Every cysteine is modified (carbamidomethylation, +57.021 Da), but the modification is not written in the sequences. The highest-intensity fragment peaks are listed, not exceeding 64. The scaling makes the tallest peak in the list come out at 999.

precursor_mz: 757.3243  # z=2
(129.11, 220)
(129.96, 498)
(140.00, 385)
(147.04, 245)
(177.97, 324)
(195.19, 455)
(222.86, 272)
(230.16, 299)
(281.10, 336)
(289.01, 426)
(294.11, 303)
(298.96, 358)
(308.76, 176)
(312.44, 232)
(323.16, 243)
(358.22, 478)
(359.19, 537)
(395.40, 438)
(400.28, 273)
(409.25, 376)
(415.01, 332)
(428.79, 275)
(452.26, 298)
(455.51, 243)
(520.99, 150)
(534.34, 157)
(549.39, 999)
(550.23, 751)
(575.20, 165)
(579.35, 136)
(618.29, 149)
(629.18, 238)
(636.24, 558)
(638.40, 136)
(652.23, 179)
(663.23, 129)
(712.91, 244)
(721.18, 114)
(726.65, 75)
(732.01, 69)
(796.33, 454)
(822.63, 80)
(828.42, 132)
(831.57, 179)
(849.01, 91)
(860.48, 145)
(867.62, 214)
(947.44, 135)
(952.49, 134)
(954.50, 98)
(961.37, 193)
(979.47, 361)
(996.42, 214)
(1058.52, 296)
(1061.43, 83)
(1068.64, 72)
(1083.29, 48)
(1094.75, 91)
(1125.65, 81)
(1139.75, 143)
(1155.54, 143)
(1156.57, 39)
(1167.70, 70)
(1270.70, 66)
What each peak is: 147.04 y1 +K, 294.11 y2 +F, 395.40 y3 +T, 452.26 y4 +G, 549.39 y5 +P, 636.24 y6 +S, 796.33 y7 +C, 867.62 y8 +A, 1155.54 y10 +CQ, 359.19 b3 +ETQ, 129.11 y1-H2O, 618.29 y6-H2O, 629.18 b5-H2O, 947.44 b8-H2O, 1156.57 y10 M+1
Suggested sequence: ETQCQACSPGTFK (confidence 99%)
Elemental formula: C61H96N18O23S2
Calculated monoisotopic mass: 1512.6337 Da
Neutral mass: 1512.634 Da
Order not shown by the fragments: E1-Q3, C4-Q5

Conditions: Organism(s): Danio rerio. Proteins were digested with trypsin. Tandem mass spectra were obtained on LTQ Orbitrap by means of HCD fragmentation. Expect fragment mass errors of up to 0.5 m/z.